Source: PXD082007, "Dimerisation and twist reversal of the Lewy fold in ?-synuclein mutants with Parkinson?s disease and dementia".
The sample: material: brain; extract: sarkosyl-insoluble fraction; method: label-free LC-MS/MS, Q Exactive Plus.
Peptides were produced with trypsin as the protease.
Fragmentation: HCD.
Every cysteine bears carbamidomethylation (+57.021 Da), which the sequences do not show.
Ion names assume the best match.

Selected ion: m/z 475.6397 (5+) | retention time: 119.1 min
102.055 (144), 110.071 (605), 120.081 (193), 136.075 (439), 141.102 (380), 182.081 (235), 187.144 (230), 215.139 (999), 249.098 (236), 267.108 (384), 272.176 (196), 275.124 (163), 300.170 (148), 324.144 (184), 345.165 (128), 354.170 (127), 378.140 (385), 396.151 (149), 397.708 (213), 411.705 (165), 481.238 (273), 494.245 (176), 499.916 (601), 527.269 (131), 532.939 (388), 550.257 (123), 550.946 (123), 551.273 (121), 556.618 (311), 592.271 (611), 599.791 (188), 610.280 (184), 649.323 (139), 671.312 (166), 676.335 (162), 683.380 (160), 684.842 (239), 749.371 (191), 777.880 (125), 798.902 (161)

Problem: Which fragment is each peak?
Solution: {"215.139": "y(2) +PV", "481.238": "y(4) +EH", "610.280": "y(5) +E", "354.170": "y(6)(2+) +P", "300.170": "b(2) +IW", "411.705": "b(6)(2+)", "550.257": "b(8)(2+) +YN", "749.371": "b(11)(2+) +ELR", "499.916": "b(11)(3+)", "798.902": "b(12)(2+) +V", "532.939": "b(12)(3+)", "556.618": "b(13)(3+) +A", "592.271": "y(5)-H2O", "345.165": "y(6)-H2O(2+)", "272.176": "a(2)", "249.098": "internal-EH-H2O", "267.108": "internal-EH", "275.124": "internal-HH", "324.144": "internal-WH", "378.140": "internal-EEH-H2O", "396.151": "internal-EEH", "102.055": "imm. E", "110.071": "imm. H", "120.081": "imm. F", "136.075": "imm. Y"}

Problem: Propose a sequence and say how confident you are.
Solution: IWHHTFYNELRVAPEEHPV
Confidence: confident

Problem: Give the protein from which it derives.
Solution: Actin, cytoplasmic 2 (ACTG1, P63261), residues 85 to 103; the same sequence is also encoded elsewhere (other genes: 2).

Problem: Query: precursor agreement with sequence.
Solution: The calculated value is m/z 475.6404, and the resulting error is -1.4 ppm.